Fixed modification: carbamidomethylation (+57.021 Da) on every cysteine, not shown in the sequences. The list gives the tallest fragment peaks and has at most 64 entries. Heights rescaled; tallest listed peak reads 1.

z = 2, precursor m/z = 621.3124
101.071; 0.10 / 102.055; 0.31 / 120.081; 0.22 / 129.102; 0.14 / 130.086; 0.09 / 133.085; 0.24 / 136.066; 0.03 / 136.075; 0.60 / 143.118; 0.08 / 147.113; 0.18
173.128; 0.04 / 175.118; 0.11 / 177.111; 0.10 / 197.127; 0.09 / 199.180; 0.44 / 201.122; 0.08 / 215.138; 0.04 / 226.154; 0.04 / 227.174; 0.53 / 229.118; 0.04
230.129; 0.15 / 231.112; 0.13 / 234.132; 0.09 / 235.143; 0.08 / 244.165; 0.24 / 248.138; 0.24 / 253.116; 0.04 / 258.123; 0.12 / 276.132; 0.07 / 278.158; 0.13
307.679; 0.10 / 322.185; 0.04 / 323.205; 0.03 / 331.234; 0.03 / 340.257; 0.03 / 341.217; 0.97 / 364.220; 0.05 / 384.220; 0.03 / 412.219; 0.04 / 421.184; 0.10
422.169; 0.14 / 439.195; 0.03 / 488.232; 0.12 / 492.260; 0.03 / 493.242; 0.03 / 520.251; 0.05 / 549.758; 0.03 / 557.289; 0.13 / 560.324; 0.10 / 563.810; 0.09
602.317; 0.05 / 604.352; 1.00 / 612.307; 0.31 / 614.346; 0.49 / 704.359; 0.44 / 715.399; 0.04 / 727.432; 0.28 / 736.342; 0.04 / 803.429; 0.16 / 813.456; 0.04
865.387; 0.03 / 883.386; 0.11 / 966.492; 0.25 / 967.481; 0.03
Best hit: QFYVFSEPPK
Est. probability: 99%
Modifications: none | Mass error: -2.1 ppm | Matched intensity: 49% | Bond coverage: 7 of 9 | Organism: Homo sapiens
Peaks accounted for: 101.07: a1; 102.06: immonium E; 120.08: immonium F; 129.10: y1-H2O; 130.09: y1-NH3; 136.08: immonium Y; 147.11: y1; 226.15: y2-H2O; 244.17: y2; 248.14: a2; 258.12: b2-H2O; 276.13: b2; 323.21: y3-H2O; 341.22: y3; 421.18: b3-H2O; 422.17: b3-NH3; 439.20: b3; 520.25: b4-H2O; 557.29: y5; 612.31: parent-H2O²⁺; 704.36: y6; 803.43: y7; 883.39: b7-H2O; 966.49: y8

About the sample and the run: The sample was taken from Homo sapiens. Experimental condition: material: colorectal tissue, microdissected cells (FFPE); clinical group: cancer. The digest was prepared with trypsin. Fragmentation method: HCD.